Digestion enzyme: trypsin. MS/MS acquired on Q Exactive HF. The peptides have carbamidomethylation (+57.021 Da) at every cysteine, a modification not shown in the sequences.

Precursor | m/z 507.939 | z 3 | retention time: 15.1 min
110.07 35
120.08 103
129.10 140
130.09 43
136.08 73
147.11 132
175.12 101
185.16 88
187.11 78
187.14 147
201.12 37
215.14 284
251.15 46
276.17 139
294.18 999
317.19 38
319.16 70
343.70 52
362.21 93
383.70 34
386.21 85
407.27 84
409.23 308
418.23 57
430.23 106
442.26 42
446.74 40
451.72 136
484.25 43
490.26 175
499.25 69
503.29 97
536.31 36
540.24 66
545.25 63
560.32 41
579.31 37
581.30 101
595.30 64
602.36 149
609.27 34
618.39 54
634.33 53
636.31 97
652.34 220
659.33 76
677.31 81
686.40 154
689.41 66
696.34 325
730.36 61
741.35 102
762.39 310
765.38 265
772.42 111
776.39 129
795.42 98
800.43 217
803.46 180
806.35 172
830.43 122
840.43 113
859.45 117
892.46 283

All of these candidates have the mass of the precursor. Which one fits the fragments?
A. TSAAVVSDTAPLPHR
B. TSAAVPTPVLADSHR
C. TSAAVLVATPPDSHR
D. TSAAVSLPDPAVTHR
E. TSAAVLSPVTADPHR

E = TSAAVLSPVTADPHR. Matched b and y ions by option: 3 for A, 2 for B, 3 for C, 5 for D and 9 for E.

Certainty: 99%
Matched peaks:
y6 696.34
y3 409.23
y8 892.46
y9++ 490.26
b5 430.23
y1 175.12
y7 795.42
y5 595.30
y8++ 446.74
Imm-H 110.07